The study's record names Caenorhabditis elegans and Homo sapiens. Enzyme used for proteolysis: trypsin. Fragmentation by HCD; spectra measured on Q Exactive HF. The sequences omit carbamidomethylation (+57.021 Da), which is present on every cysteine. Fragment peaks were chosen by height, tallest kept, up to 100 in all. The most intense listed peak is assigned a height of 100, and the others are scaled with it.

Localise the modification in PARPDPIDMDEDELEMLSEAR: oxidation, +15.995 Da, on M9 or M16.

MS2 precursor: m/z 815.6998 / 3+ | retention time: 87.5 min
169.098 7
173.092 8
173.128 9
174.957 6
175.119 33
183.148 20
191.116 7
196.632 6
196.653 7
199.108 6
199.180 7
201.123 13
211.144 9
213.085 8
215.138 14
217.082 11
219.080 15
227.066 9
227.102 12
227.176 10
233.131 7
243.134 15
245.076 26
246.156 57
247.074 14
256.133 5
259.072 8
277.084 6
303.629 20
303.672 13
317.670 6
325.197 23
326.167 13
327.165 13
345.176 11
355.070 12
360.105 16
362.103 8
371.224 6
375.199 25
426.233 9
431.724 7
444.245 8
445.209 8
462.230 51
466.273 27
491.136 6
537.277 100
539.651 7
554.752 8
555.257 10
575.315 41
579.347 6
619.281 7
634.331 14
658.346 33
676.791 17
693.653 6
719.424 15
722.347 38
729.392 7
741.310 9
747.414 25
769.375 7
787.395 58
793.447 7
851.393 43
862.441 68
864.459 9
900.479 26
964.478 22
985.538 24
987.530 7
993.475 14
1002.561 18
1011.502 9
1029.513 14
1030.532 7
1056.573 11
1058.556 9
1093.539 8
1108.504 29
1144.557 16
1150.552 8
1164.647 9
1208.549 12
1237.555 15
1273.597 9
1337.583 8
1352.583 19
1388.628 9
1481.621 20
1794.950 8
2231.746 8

The site turns out to be M16: PARPDPIDMDEDELEM[+15.9949]LSEAR. M16 fits y(6) at 722.347, y(7) at 851.393 and b(10) at 1108.504; the alternative, M9, fails to.

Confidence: 0.99
Marked peaks: 169.10 [b(2)], 173.13 [int. LS-CO], 175.12 [y(1)], 183.15 [int. PI-CO], 201.12 [int. LS], 211.14 [int. PI], 213.09 [int. PD], 215.14 [int. EL-CO], 217.08 [int. SE], 219.08 [int. DM-CO], 227.07 [int. DE-H2O], 243.13 [int. EL], 245.08 [int. DE], 246.16 [y(2)], 247.07 [int. DM], 259.07 [int. EM[+15.9949]-H2O], 277.08 [int. EM[+15.9949]], 317.67 [b(6)²⁺], 325.20 [b(3)], 360.11 [int. DED], 362.10 [int. DMD], 375.20 [y(3)], 431.72 [b(8)²⁺], 445.21 [y(4)-NH3], 462.23 [y(4)], 537.28 [b(5)], 554.75 [b(10)²⁺], 555.26 [b(10)²⁺ isotope], 575.32 [y(5)], 619.28 [b(11)²⁺], 634.33 [b(6)], 676.79 [b(12)²⁺], 719.42 [a(7)], 722.35 [y(6)], 729.39 [b(7)-H2O], 741.31 [b(13)²⁺], 747.41 [b(7)], 787.40 [y(7)-CH4SO], 851.39 [y(7)], 862.44 [b(8)], 900.48 [y(8)-CH4SO], 964.48 [y(8)], 993.48 [b(9)], 1108.50 [b(10)], 1208.55 [y(10)], 1237.56 [b(11)], 1273.60 [y(11)-CH4SO], 1337.58 [y(11)], 1352.58 [b(12)], 1481.62 [b(13)]